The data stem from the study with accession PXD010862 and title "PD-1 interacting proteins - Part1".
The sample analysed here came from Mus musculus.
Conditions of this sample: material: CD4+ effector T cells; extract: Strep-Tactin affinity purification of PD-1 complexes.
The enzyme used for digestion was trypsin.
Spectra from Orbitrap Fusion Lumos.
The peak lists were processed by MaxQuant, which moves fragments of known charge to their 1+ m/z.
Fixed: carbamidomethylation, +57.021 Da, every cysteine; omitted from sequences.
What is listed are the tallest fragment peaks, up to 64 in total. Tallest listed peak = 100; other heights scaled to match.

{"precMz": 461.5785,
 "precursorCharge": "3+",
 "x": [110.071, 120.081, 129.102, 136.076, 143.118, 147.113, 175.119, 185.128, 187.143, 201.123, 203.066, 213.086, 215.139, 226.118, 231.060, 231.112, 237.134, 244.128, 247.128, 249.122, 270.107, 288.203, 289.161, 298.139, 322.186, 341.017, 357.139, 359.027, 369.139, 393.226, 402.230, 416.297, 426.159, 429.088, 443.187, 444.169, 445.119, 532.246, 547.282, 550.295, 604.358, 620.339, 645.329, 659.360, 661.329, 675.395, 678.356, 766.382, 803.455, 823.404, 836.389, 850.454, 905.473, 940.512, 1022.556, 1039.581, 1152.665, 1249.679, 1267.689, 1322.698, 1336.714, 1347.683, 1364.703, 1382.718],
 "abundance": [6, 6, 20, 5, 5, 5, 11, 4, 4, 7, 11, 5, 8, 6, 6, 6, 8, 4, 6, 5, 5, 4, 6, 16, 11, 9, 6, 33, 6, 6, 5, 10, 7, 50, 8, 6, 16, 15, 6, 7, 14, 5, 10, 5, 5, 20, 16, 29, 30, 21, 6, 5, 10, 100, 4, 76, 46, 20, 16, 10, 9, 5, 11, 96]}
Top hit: DS[Formyl]IVHQAGMLKR
Estimated confidence: low
Assigned peaks: 175.12 y1, 416.30 y3, 604.36 y5, 675.40 y6, 803.46 y7, 402.23 y7^2, 940.51 y8, 1039.58 y9, 1152.67 y10, 1267.69 y11, 231.06 b2, 836.39 b8, 1022.56 y9-NH3, 1249.68 y11-H2O, 532.25 b10-NH3^2, 203.07 a2, 1382.72 p, 237.13 internal VH, 110.07 immonium H